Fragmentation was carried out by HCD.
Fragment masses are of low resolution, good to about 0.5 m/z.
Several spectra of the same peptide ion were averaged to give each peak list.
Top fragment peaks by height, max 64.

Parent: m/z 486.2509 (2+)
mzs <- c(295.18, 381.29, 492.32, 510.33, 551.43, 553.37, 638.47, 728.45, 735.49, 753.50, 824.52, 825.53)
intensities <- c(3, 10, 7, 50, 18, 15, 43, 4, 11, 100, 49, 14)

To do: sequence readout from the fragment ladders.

Neutral mass 970.487 Da (precursor m/z 486.2509, 2+).

For the y series, read from the C-terminus and start from water plus a proton (19.018):
y 381.29: +362.27 = a stretch of undetermined residues
y 551.43: +170.14 = possibly A + V, or G + L/I
y 638.47: +87.04 = S
y 753.50: +115.03 = D
y 824.52: +71.02 = A
Taking the last y ion from MH+ leaves 146.97 = F

For the b series, read from the N-terminus and start from a proton (1.007):
b 728.45: +727.44 = a stretch of undetermined residues
b 825.53: +97.08 = P
Whole peptide (MH+, less water) minus the last b ion: 127.95 = K/Q

From b 728.45, y 381.29 and the neutral mass: 137.24 = H

Partial sequence: FADS[gap 170.14]HP(K/Q).

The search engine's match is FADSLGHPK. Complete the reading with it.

170.14 Da is LG, whose residues add up to 170.106.
Its calculated mass is 970.487 Da, and the precursor gives 970.487.

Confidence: 0.99
Assigned peaks:
- y3, 381.29
- y5, 551.43
- y6, 638.47
- y7, 753.50
- y8, 824.52
- b7, 728.45
- b8, 825.53
- y7-H2O, 735.49